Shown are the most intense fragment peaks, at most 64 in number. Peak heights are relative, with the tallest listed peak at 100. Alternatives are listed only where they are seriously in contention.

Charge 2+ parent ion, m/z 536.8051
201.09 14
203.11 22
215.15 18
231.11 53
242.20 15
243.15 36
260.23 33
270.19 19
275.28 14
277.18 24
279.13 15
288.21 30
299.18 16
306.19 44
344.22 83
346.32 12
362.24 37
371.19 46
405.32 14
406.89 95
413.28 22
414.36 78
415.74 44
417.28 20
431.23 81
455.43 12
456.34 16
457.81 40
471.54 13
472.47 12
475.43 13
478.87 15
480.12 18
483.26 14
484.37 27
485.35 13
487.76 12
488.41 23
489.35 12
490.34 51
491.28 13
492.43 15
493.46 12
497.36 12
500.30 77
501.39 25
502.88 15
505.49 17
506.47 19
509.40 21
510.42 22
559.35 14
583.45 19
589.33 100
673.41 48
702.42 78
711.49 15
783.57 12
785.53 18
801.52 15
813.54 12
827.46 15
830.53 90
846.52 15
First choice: LEQIVQSGAK
Probability correct: 99%
Modified residues: none
Elemental formula: C46H81N13O16
Precursor mass error: +3.0 ppm
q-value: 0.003
Precursor neutral mass: 1071.596 Da
Peak identities:
275.28 → y3 +GAK
362.24 → y4 +S
490.34 → y5 +Q
589.33 → y6 +V
702.42 → y7 +I
830.53 → y8 +Q
415.74 → y8²⁺
243.15 → b2 +LE
371.19 → b3 +Q
484.37 → b4 +I
583.45 → b5 +V
711.49 → b6 +Q
215.15 → a2
456.34 → a4
491.28 → y5 13C

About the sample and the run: The sample: organism: Mus musculus gut microbiota; material: stool; treatment: 15N-labelled diet; mixture: labelled sample plus unlabelled day 0 reference. Digestion was done with trypsin. The peptide ions were fragmented by CID; the mass spectrometer was LTQ Orbitrap Elite. Fragment tolerance: 0.5 m/z.